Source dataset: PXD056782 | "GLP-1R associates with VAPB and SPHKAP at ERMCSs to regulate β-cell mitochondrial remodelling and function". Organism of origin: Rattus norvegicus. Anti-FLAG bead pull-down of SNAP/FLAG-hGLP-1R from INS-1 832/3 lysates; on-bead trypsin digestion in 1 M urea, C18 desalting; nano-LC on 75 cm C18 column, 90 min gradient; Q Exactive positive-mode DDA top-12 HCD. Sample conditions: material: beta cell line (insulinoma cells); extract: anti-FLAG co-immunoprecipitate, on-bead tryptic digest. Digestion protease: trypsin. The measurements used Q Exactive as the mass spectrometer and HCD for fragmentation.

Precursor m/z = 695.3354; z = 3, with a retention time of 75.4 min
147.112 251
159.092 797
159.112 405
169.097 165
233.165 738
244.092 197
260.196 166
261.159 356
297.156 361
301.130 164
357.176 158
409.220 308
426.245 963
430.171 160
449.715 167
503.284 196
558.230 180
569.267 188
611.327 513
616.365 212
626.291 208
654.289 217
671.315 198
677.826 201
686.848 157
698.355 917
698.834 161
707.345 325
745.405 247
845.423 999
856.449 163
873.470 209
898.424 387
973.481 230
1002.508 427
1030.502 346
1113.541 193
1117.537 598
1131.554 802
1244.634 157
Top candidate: GAWNELPAQSGQFSGQPGPR [90%]
Precursor error: -1.3 ppm; Intensity explained: 59%; Bonds covered: 9 of 19; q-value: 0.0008; Source protein: BEN domain containing 7 (Bend7, A0ABK0L479); Species: Rattus norvegicus; Neutral mass: 2082.984 Da; Residues the ladder does not order: G1-E5, P7-Q9, G15-Q16, P17-R20
Peak annotations:
147.112 251 unassigned
159.092 797 W immonium
159.112 405 unassigned
169.097 165 PA internal
233.165 738 unassigned
244.092 197 NE internal
260.196 166 unassigned
261.159 356 unassigned
297.156 361 PAQ internal
301.130 164 WN internal
357.176 158 NEL internal
409.220 308 y4-NH3
426.245 963 y4
430.171 160 WNE internal
449.715 167 unassigned
503.284 196 unassigned
558.230 180 b5
569.267 188 PAQSGQ internal
611.327 513 y6
616.365 212 unassigned
626.291 208 unassigned
654.289 217 b6-NH3
671.315 198 b6
677.826 201 unassigned
686.848 157 unassigned
698.355 917 y7
698.834 161 y14-NH3++
707.345 325 y14++
745.405 247 unassigned
845.423 999 y8
856.449 163 unassigned
873.470 209 unassigned
898.424 387 unassigned
973.481 230 y9
1002.508 427 unassigned
1030.502 346 y10
1113.541 193 unassigned
1117.537 598 y11
1131.554 802 unassigned
1244.634 157 unassigned